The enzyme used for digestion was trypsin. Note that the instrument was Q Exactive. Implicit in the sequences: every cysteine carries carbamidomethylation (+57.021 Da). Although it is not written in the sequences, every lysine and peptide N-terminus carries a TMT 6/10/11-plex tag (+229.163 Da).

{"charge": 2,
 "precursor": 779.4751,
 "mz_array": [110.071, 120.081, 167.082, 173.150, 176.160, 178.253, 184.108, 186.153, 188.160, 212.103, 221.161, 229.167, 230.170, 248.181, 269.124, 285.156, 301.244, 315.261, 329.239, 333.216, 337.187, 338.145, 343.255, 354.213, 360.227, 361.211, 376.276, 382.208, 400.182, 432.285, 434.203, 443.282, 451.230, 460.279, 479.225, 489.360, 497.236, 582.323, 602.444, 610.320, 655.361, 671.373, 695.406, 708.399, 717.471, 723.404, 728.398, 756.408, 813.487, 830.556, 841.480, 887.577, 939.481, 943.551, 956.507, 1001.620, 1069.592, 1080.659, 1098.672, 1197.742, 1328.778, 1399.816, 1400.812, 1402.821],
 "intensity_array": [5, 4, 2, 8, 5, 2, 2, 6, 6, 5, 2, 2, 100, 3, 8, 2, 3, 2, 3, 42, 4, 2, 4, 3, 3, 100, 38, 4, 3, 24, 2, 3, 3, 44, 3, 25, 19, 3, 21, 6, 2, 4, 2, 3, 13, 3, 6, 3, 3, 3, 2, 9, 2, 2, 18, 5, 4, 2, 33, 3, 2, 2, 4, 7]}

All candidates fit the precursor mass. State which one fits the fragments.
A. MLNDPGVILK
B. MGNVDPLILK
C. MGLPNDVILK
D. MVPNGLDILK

Best fit: D
Counting the matched b and y ions gives 7 for A, 7 for B, 7 for C and 16 for D.

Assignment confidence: 99%
Marked peaks:
internal PN-CO	184.108
internal PN	212.103
tag ion	230.170
internal PNG	269.124
internal NGL	285.156
a1	333.216
b1	361.211
y1	376.276
internal PNGL	382.208
internal NGLD	400.182
a2	432.285
b2	460.279
y2	489.360
internal PNGLD	497.236
y3	602.444
internal PNGLDI	610.320
b4	671.373
y4	717.471
b5	728.398
a6	813.487
y5	830.556
b6	841.480
y6	887.577
b7-NH3	939.481
b7	956.507
y7	1001.620
b8	1069.592
y8-H2O	1080.659
y8	1098.672
y9	1197.742